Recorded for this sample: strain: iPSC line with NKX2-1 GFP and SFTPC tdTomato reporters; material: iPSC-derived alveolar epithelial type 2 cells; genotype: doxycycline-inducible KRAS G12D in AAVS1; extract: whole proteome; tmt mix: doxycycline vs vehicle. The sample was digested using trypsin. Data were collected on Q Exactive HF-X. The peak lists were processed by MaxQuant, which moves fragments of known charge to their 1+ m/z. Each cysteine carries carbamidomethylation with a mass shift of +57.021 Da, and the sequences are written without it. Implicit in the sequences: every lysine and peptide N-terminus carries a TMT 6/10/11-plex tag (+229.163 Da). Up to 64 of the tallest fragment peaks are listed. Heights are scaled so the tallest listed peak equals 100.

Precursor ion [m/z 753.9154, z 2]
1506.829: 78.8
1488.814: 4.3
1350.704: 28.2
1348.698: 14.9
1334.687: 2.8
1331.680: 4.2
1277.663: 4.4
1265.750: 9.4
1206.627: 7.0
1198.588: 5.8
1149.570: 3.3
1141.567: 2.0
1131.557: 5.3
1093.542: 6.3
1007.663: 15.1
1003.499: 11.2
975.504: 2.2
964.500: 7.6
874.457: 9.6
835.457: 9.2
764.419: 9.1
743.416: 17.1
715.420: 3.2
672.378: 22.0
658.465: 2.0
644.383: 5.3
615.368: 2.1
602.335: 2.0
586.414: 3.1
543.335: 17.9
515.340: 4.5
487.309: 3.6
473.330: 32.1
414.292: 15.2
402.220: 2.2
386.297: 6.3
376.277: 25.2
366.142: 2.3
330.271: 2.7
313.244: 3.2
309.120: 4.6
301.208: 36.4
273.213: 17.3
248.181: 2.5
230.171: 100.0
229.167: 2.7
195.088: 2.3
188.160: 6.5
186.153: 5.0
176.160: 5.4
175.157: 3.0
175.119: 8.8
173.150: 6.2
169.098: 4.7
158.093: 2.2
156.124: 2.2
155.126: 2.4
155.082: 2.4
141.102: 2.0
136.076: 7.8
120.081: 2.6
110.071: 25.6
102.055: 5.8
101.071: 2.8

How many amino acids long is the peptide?
Number of residues: 9.

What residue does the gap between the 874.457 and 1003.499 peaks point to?
The peaks are 129.042 apart, matching glutamate (E) with residue mass 129.043.

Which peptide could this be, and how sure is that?
* ALEEAMEQK (secure)

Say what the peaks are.
imm. Q at 101.07, imm. E at 102.06, whole tag at 230.17, a1 at 273.21, b1 at 301.21, y1 at 376.28, a2 at 386.30, b2 at 414.29, y2-NH3 at 487.31, a3 at 515.34, b3 at 543.34, y3-H2O at 615.37, a4 at 644.38, b4 at 672.38, a5 at 715.42, b5 at 743.42, y4 at 764.42, y5 at 835.46, b6 at 874.46, y6 at 964.50, a7 at 975.50, b7 at 1003.50, y7 at 1093.54, b8 at 1131.56, y8 at 1206.63, precursor at 1506.83

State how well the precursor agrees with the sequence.
Calculated m/z 753.9155 implies an error of -0.2 ppm.

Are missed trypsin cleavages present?
No missed cleavages.

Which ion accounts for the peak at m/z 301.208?
m/z 301.208 is labelled b1, which refers to the first residue (A), charge 1+.

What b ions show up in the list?
b1, b2, b3, b4, b5, b6, b7 and b8.